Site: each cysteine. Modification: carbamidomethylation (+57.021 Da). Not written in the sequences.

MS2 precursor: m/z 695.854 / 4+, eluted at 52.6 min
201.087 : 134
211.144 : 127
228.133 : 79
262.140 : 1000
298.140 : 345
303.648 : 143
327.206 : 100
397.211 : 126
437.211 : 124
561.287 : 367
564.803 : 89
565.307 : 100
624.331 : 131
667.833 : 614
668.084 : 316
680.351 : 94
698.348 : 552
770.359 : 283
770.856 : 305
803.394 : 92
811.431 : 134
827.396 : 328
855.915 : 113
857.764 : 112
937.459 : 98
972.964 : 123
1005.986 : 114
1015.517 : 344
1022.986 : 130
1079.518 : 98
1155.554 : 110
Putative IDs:
1. LPAEVNLVGSHGSEFDIGFIHALDDK | strong, 90%
Monoisotopic mass: 2779.3817 Da | Backbone bonds with an ion: 9 of 25 | Taxon: Amycolatopsis mediterranei | Residues whose order the peaks leave open: L1-P2, A3-N6, L7-V8, G9-D16, G18-F19, A22-D24, D25-K26
Explained peaks: y2 262.14, y6 698.35, y5 561.29, PAE internal 298.14, y9 1015.52, AE internal 201.09, y7 811.43, b6 624.33, b2 211.14, y7-18(2+) 397.21, HALD internal 437.21, y18(2+) 972.96, y10(2+) M+1 565.31, y10(2+) 564.80, NL internal 228.13

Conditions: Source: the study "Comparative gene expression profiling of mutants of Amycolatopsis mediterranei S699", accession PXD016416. Biological source: Amycolatopsis mediterranei S699. The sample: material: cells. Digestion: trypsin. MS used: Q Exactive.